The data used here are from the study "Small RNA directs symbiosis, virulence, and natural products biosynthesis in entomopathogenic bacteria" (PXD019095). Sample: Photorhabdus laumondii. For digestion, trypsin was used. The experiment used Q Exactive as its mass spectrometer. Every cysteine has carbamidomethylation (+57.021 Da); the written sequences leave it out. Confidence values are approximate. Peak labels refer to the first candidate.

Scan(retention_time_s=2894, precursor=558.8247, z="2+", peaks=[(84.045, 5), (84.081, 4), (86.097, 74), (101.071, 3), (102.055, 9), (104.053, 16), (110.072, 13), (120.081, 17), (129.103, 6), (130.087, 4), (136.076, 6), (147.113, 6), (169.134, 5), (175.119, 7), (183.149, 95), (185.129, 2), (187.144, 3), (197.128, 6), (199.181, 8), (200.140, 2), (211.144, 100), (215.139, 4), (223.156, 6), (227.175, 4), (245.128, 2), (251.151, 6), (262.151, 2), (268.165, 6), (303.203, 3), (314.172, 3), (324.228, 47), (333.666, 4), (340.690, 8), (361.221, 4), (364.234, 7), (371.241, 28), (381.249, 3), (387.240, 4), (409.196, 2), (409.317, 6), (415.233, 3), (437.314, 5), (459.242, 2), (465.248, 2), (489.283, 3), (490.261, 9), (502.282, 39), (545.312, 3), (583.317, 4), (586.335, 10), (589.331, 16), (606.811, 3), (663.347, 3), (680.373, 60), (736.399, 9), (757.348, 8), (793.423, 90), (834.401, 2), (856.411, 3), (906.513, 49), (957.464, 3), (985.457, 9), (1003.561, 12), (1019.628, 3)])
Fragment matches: 175.119 (y1) | 262.151 (y2) | 361.221 (y3) | 490.261 (y4) | 589.331 (y5) | 736.399 (y6) | 793.423 (y7) | 906.513 (y8) | 1003.561 (y9) | 502.282 (y9(2+)) | 211.144 (b2) | 324.228 (b3) | 381.249 (b4) | 245.128 (y2-17) | 183.149 (a2) | 268.165 (internal-PIG) | 415.233 (internal-PIGF) | 84.045 (imm(E-18)) | 86.097 (imm(L/I)) | 102.055 (imm(E)) | 120.081 (imm(F))
Putative peptide: LPIGFVEVSR
How sure: confident
Mods: none
Chemical formula: C52H85N13O14
Calculated mass: 1115.6339 Da
Precursor error: +0.9 ppm
Bonds covered: 9 of 9
From protein: Sigma-E factor regulatory protein RseB (rseB, A0A6L9JMD4)
Residues: 228-237
Species: Photorhabdus laumondii
Residues whose order the peaks leave open: none